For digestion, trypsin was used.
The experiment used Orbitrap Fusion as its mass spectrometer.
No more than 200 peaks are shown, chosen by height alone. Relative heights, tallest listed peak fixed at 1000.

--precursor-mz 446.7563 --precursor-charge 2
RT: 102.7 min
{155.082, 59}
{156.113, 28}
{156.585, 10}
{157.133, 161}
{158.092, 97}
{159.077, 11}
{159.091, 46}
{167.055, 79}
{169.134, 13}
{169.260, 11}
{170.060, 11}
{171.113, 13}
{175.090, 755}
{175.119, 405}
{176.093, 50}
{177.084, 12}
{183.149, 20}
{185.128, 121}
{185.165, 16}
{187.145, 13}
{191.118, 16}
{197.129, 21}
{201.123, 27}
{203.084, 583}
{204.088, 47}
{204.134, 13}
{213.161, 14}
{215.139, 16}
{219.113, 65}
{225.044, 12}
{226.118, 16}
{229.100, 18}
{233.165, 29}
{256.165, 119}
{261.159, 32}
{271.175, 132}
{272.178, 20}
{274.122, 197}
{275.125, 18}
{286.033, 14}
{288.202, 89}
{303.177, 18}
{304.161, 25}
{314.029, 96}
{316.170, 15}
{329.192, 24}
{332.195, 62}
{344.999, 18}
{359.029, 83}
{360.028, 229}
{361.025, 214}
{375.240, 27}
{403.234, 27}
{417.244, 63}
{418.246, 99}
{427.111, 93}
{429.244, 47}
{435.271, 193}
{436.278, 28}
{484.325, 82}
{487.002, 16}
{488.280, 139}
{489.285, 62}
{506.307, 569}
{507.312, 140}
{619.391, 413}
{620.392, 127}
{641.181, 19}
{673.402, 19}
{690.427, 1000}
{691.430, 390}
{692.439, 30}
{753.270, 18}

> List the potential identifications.
AMALAFLR
Confidence: 0.99

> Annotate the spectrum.
mz,ion
175.119,y1
288.202,y2
435.271,y3
506.307,y4
619.391,y5
690.427,y6
203.084,b2
274.122,b3
158.092,y1-NH3
271.175,y2-NH3
418.246,y3-NH3
673.402,y6-NH3
175.090,a2
157.133,internal AL-CO
185.128,internal AL
191.118,internal AF-CO
219.113,internal AF
233.165,internal FL-CO
256.165,internal ALA
261.159,internal FL
316.170,internal MAL
332.195,internal LAF
403.234,internal ALAF
176.093,a2 isotope
204.088,b2 isotope
272.178,y2-NH3 isotope
275.125,b3 isotope
436.278,y3 isotope
507.312,y4 isotope
620.392,y5 isotope
691.430,y6 isotope
692.439,y6 2nd isotope